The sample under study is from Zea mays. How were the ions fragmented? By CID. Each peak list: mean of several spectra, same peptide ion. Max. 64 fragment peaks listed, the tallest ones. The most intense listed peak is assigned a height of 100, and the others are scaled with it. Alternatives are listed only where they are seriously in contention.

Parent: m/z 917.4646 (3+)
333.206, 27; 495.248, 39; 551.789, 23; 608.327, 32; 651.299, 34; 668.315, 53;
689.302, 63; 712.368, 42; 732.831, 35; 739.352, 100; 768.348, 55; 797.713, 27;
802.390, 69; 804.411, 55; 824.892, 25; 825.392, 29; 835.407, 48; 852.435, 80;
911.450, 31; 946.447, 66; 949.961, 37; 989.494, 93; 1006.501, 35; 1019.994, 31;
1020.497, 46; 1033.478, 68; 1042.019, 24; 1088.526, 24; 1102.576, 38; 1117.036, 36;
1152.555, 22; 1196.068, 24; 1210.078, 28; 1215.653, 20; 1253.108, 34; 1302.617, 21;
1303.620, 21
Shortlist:
* FVLSAGHGC[Carbamidomethyl]MLQYALLHLAGYDSVK 99%
Modifications: carbamidomethylation on C9; Theoretical neutral mass: 2749.3720 Da; Intensity explained: 72%; Residues the ladder does not order: F1-L3, G8-Q12, G20-D22, S23-V24
Annotated peaks: 333.206 (y3), 495.248 (y9++), 551.789 (y10++), 608.327 (y11++), 651.299 (b12++), 668.315 (y6), 712.368 (b7), 732.831 (b13++), 739.352 (y7), 768.348 (b14++), 797.713 (y22+++), 824.892 (b15++), 825.392 (b15++ M+1), 835.407 (y8-NH3), 852.435 (y8), 949.961 (b17++), 989.494 (y9), 1006.501 (b18++), 1019.994 (y18++), 1020.497 (y18++ M+1), 1042.019 (b19++), 1088.526 (y19++), 1102.576 (y10), 1117.036 (y20++), 1152.555 (y21++), 1196.068 (y22++), 1215.653 (y11), 1302.617 (b24++)